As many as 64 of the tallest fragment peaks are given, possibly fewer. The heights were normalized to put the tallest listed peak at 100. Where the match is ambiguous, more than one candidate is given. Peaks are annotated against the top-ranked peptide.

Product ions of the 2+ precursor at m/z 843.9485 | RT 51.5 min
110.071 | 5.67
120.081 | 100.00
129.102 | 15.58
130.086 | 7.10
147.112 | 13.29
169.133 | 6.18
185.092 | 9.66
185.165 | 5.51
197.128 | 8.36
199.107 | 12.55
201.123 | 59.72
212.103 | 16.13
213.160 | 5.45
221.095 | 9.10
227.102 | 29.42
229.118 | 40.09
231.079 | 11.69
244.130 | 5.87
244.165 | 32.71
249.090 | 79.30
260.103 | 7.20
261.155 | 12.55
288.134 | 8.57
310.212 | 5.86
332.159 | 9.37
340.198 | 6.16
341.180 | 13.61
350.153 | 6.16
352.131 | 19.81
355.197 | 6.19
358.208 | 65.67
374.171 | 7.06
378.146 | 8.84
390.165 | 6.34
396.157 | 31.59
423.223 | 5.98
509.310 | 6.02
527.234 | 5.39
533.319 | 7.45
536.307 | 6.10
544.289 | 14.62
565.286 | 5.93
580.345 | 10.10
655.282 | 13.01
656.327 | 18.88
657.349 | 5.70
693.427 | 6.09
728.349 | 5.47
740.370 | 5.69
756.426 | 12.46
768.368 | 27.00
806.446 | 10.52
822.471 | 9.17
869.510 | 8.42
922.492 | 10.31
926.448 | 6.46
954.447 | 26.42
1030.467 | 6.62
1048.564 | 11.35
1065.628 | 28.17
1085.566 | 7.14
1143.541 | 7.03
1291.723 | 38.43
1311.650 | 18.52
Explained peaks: 147.112 = y1, 244.165 = y2, 756.426 = y7, 869.510 = y8, 1065.628 = y10, 533.319 = y10++, 1291.723 = y12, 249.090 = b2, 396.157 = b3, 129.102 = y1-H2O, 130.086 = y1-NH3, 355.197 = y3-H2O, 185.092 = b2-CH4SO, 231.079 = b2-H2O, 332.159 = b3-CH4SO, 378.146 = b3-H2O, 221.095 = a2, 310.212 = int(PVI), 374.171 = int(FPE), 423.223 = int(PEPV), 509.310 = int(PVIAQ), 536.307 = int(PEPVI), 580.345 = int(PVIAQA), 120.081 = F immonium
Candidate peptides:
#1 M(+15.99)TFPEPVIAQAIEPK (very likely, 90%)
Mods: oxidation on M1 | Formula: C77H123N17O23S | Precursor error: +7.5 ppm | Explained intensity: 46% | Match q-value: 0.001 | Neutral mass: 1685.882 Da | Order not shown by the fragments: M1-T2, P4-E5, P6-V7, A9-E13

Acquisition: Protease used: trypsin. The fragmentation method was HCD, and the measurements were made on Q Exactive.